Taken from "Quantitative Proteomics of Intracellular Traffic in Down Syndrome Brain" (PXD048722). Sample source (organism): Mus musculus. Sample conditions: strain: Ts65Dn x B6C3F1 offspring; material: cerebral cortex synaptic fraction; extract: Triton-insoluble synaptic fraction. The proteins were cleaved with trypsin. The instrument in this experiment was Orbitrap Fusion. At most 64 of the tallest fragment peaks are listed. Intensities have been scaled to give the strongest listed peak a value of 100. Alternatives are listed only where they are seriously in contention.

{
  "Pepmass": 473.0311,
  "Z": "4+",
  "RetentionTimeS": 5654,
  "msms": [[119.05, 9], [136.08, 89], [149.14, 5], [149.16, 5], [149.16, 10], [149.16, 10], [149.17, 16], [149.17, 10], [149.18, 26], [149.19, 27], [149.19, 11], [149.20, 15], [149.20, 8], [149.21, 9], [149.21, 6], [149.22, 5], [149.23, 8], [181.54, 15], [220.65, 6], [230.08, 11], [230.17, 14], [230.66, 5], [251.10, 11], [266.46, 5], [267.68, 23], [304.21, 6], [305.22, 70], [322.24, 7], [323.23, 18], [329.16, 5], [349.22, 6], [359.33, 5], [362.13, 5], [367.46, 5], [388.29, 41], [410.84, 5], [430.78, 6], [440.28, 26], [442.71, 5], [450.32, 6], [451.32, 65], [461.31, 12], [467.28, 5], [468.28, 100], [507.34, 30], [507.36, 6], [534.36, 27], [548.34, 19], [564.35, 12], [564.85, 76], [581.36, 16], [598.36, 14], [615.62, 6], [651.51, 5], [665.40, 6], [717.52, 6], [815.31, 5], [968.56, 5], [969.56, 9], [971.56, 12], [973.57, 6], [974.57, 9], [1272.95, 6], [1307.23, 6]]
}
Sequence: [+304.2071]-YIK[+304.2071]DYM[+15.9949]K[+304.2071]
How sure: firm
Modified residues: a TMTpro tag on the N-terminus, a TMTpro tag on K3, oxidation on M6 and a TMTpro tag on K7 | Chemical formula: C69[13C]21H144N12[15N]6O22S | Calculated monoisotopic mass: 1888.0950 Da | Mass error: +0.2 ppm | Share of listed intensity explained: 51% | Bonds covered: 6 of 6 | From protein: Translationally-controlled tumor protein (Tpt1, P63028) | Position in protein: 91-97 | Organism: Mus musculus | Order not fixed by the main ion series: none
Marked peaks: 451.32 (y1); 598.36 (y2); 468.28 (b1); 581.36 (b2); 507.34 (b3++); 564.85 (b4++); 534.36 (y2-CH4SO); 440.28 (a1); 548.34 (internal K[+304.2071]D); 136.08 (imm(Y)); 305.22 (whole tag)